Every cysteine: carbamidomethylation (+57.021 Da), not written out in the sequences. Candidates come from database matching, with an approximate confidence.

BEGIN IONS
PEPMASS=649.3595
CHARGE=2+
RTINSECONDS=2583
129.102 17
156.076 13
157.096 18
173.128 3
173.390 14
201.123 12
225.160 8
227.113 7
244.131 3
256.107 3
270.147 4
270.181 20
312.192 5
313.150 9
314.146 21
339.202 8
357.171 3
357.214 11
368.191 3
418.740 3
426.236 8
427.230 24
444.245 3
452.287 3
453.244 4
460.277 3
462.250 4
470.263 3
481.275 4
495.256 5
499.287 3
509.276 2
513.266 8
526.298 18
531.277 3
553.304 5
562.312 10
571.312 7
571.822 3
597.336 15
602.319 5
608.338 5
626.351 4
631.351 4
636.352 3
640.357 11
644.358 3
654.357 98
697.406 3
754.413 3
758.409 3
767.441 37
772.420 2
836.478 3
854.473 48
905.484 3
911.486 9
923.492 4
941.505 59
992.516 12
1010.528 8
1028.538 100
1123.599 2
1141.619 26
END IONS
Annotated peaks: 129.102 [a2], 156.076 [y1], 157.096 [b2], 173.128 [internal LS-CO], 201.123 [internal LS], 227.113 [y2], 270.181 [b3], 314.146 [y3], 339.202 [b4-H2O], 357.214 [b4], 426.236 [b5-H2O], 427.230 [y4], 444.245 [b5], 462.250 [y10-H2O++], 513.266 [b6-H2O], 526.298 [y5], 531.277 [b6], 562.312 [y12-H2O++], 571.312 [y12++], 597.336 [y6], 626.351 [b7-H2O], 636.352 [y7-H2O], 640.357 [precursor-H2O++], 644.358 [b7], 654.357 [y7], 754.413 [b9-H2O], 767.441 [y8], 772.420 [b9], 854.473 [y9], 923.492 [y10-H2O], 941.505 [y10], 1010.528 [y11-H2O], 1028.538 [y11], 1141.619 [y12]
Possible identities: {"GVLSSSLGAVLSAH": "very strong, 99%"}
Modifications: none | Chemical formula: C56H96N16O19 | Calculated monoisotopic mass: 1296.7038 Da | Error: +0.5 ppm | Explained intensity: 82% | Cleavages seen: 12 of 13 | Termini: one end was not made by the enzyme

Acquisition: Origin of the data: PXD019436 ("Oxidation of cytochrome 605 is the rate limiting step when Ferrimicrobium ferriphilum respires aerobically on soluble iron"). Derived from Ferrimicrobium acidiphilum DSM 19497. The proteins were cleaved with trypsin. Spectra were acquired by HCD fragmentation; the instrument was Orbitrap Fusion.